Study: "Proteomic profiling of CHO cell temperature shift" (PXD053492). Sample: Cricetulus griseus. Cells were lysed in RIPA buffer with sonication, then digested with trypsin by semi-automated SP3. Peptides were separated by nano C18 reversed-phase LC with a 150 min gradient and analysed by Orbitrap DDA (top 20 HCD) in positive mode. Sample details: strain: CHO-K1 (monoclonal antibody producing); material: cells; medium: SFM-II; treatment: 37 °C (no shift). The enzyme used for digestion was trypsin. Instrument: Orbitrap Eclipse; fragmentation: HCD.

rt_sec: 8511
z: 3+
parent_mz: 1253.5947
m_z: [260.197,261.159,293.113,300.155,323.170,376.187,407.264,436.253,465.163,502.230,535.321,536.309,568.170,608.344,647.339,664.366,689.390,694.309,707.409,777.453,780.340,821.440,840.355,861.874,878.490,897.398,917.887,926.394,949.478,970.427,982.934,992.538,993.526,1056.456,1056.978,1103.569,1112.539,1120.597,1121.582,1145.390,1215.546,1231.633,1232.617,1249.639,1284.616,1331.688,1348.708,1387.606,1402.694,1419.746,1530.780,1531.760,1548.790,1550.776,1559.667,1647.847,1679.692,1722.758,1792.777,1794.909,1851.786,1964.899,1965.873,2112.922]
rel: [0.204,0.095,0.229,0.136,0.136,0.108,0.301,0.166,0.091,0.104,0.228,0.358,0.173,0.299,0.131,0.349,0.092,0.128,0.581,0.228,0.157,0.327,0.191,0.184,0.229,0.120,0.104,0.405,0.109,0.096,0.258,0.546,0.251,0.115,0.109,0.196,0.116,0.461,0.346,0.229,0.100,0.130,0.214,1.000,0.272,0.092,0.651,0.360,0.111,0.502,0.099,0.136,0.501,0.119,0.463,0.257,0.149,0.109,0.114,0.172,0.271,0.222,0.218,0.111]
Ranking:
- ATPPQIVNGDQYCGDYELFVEAVEQNTLQEFLK (confidence 0.99)
Chemical formula: C168H252N40O56S
Precursor mass error: -5.3 ppm
Matched intensity: 71%
Bond coverage: 21 of 32
Source protein: SH3 domain-binding glutamic acid-rich-like protein (Sh3bgrl3, G3I3D5)
Location: 59-91
Protein's organism: Cricetulus griseus
Order not fixed by the main ion series: A1-I6, G9-Y12, G14-D15, N26-T27, L32-K33
Peak assignments:
260.197  y2
407.264  y3
536.309  y4
664.366  y5
777.453  y6
992.538  y8
1120.597  y9
1249.639  y10
1348.708  y11
1419.746  y12
1548.790  y13
1647.847  y14
1794.909  y15
608.344  b6
707.409  b7
821.440  b8
1284.616  b12
1387.606  b13
1559.667  b15
1722.758  b16
1851.786  b17
1964.899  b18
647.339  y5-NH3
1231.633  y10-H2O
1232.617  y10-NH3
1331.688  y11-NH3
1402.694  y12-NH3
1530.780  y13-H2O
1531.760  y13-NH3
689.390  b7-H2O
261.159  internal-LF
293.113  internal-YE
300.155  internal-VEA
323.170  internal-PPQ
376.187  internal-FVE
436.253  internal-PPQI
465.163  internal-GDYE
535.321  internal-PPQIV